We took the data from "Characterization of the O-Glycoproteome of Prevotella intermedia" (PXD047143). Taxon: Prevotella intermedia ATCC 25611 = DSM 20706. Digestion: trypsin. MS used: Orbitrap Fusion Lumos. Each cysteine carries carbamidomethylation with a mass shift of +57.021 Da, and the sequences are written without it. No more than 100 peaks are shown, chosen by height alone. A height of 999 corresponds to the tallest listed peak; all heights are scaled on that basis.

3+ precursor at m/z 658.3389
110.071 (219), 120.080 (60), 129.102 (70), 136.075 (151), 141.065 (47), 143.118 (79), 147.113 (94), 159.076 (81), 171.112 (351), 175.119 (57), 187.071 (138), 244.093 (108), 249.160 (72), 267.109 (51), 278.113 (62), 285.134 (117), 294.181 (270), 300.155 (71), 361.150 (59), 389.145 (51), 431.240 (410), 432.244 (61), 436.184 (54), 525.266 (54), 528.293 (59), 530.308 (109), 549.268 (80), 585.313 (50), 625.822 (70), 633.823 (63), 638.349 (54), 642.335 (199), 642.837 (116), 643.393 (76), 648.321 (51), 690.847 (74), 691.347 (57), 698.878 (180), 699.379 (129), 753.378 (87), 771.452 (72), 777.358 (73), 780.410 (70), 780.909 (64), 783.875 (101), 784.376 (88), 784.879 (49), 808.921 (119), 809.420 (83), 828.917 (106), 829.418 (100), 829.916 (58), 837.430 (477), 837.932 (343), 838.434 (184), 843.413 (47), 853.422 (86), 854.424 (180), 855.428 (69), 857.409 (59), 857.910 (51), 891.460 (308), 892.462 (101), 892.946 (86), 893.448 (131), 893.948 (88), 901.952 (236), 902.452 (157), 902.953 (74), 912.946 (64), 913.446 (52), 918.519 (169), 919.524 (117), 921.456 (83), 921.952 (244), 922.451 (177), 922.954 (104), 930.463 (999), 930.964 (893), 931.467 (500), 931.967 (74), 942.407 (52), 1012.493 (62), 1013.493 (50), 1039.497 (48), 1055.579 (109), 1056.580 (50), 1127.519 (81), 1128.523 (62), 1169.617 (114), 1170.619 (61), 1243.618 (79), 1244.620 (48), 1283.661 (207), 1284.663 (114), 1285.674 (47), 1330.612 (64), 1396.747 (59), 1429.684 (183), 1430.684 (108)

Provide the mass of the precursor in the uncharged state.
1971.995 Da. Working: subtract the proton mass 1.00728 from the m/z, then multiply by 3.

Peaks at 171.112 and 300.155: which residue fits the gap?
A gap of 129.043 fits glutamate (E), residue mass 129.043.

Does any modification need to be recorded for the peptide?
No, nothing to report.

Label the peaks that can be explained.
110.071 imm. H | 120.080 imm. F | 129.102 y1-H2O+ | 136.075 imm. Y | 143.118 a2+ | 147.113 y1+ | 159.076 int(GE-CO) | 171.112 b2+ | 187.071 int(GE) | 244.093 int(GEG) | 278.113 int(GGY) | 285.134 int(HF) | 294.181 y2+ | 300.155 b3+ | 431.240 y3+ | 432.244 y3+ isotope | 528.293 y8++ | 530.308 y4+ | 585.313 y9++ | 633.823 y10-NH3++ | 642.335 y10++ | 642.837 y10++ isotope | 643.393 y5+ | 698.878 y11++ | 699.379 y11++ isotope | 771.452 y6+ | 780.410 y12++ | 780.909 y12++ isotope | 808.921 y13++ | 809.420 y13++ isotope | 828.917 y14-NH3++ | 829.418 y14-NH3++ isotope | 829.916 y14-NH3++ 2nd isotope | 837.430 y14++ | 837.932 y14++ isotope | 838.434 y14++ 2nd isotope | 892.946 y15-H2O++ | 893.448 y15-H2O++ isotope | 893.948 y15-H2O++ 2nd isotope | 901.952 y15++ | 902.452 y15++ isotope | 902.953 y15++ 2nd isotope | 918.519 y7+ | 919.524 y7+ isotope | 921.456 y16-H2O++ | 921.952 y16-NH3++ | 922.451 y16-NH3++ isotope | 922.954 y16-NH3++ 2nd isotope | 930.463 y16++ | 930.964 y16++ isotope | 931.467 y16++ 2nd isotope | 931.967 y16++ 3rd isotope | 1055.579 y8+ | 1056.580 y8+ isotope | 1169.617 y9+ | 1170.619 y9+ isotope | 1283.661 y10+ | 1284.663 y10+ isotope | 1285.674 y10+ 2nd isotope | 1330.612 b12+ | 1396.747 y11+

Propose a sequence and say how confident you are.
1. IGEGGYINNHFQLVHFK, 99%

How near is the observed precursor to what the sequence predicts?
The calculated m/z equals 658.3391; accordingly, the error equals -0.3 ppm.

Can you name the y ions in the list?
y1, y2, y3, y4, y5, y6, y7, y8, y9, y10, y11, y12, y13, y14, y15 and y16.